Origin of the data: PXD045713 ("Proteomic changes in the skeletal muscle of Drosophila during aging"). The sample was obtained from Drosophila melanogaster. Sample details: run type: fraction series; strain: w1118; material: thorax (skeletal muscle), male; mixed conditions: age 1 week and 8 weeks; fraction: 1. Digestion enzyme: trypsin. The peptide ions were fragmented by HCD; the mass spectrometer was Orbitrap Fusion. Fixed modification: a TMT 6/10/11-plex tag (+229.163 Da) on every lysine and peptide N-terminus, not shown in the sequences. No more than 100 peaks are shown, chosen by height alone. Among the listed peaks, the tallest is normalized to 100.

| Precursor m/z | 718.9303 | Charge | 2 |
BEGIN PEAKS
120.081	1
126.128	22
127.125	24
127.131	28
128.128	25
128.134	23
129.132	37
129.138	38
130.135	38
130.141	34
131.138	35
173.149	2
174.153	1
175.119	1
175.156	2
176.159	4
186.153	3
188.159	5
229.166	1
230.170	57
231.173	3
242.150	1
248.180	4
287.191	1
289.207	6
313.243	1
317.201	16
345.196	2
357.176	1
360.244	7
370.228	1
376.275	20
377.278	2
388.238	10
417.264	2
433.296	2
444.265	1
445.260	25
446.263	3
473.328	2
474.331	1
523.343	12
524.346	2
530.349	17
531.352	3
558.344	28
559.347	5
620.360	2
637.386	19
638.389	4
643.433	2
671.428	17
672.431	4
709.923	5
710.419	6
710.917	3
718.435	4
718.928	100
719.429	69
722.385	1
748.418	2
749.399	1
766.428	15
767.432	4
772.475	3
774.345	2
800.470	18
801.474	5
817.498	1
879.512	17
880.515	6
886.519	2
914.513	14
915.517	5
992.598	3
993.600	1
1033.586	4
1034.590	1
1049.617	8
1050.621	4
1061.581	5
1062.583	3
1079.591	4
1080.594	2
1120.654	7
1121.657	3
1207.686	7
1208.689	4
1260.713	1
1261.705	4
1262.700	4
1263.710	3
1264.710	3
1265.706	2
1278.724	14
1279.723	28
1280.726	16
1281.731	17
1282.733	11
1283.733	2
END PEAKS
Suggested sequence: SAGILENFK
Est. probability: 99%
Precursor mass error: +1.4 ppm | Explained intensity: 85% | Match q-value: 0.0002 | Precursor neutral mass: 1435.846 Da
Fragment ions: 120.081 immonium F | 126.128 reporter | 127.125 reporter | 127.131 reporter | 128.128 reporter | 128.134 reporter | 129.132 reporter | 129.138 reporter | 130.135 reporter | 130.141 reporter | 131.138 reporter | 230.170 tag ion | 231.173 tag ion+i | 242.150 int. AGI | 289.207 a1 | 317.201 b1 | 357.176 int. LEN | 360.244 a2 | 370.228 b2-H2O | 376.275 y1 | 377.278 y1+i | 388.238 b2 | 417.264 a3 | 445.260 b3 | 446.263 b3+i | 523.343 y2 | 524.346 y2+i | 530.349 a4 | 531.352 a4+i | 558.344 b4 | 559.347 b4+i | 620.360 y3-NH3 | 637.386 y3 | 638.389 y3+i | 643.433 a5 | 671.428 b5 | 672.431 b5+i | 709.923 precursor-H2O(2+) | 710.419 precursor-NH3(2+) | 710.917 precursor-NH3(2+)+i | 718.928 precursor(2+) | 719.429 precursor(2+)+i | 748.418 y4-H2O | 749.399 y4-NH3 | 766.428 y4 | 767.432 y4+i | 772.475 a6 | 800.470 b6 | 801.474 b6+i | 879.512 y5 | 880.515 y5+i | 886.519 a7 | 914.513 b7 | 915.517 b7+i | 992.598 y6 | 993.600 y6+i | 1033.586 a8 | 1034.590 a8+i | 1049.617 y7 | 1050.621 y7+i | 1061.581 b8 | 1062.583 b8+i | 1120.654 y8 | 1121.657 y8+i